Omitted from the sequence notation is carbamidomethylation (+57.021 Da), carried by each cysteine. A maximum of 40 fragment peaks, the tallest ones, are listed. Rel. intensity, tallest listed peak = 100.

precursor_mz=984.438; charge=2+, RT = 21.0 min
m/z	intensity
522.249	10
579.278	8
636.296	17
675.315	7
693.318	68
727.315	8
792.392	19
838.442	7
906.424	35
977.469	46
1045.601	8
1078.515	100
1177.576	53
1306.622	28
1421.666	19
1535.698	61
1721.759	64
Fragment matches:
  1078.515 y12
  693.318 y8
  1721.759 y18
  1535.698 y16
  1177.576 y13
  977.469 y11
  906.424 y10
  1306.622 y14
  1421.666 y15
  792.392 y9
  636.296 y7
  522.249 y5
  579.278 y6
  675.315 y8-H2O
Best candidate: M(ox)VGENN(deam)EVTANVGGGSSSNK (85%); else M(ox)VGEN(deam)NEVTANVGGGSSSNK (15%)
The peaks do not settle the modification site.
Calculated monoisotopic mass: 1966.8538 Da
Share of listed intensity explained: 96%
From protein: Chaperone protein ClpC1, chloroplastic (CLPC1, Q9FI56)
Protein positions: 234-253
Protein's organism: Arabidopsis thaliana
Measured neutral mass: 1966.861 Da

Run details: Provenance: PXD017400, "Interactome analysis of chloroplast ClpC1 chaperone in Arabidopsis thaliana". The origin of the sample is Arabidopsis thaliana. In vivo substrate trapping of the chloroplast chaperone CLPC1 in Arabidopsis thaliana. Rosette leaf extracts from plants expressing STREPII-tagged CLPC1 wild type or a Walker B trap mutant were affinity purified and analysed by gel-slice LC-MS/MS to find enriched interactors. Sample details: material: rosette leaf, StrepTactin affinity eluate. The digestion used trypsin. The data come from Q Exactive.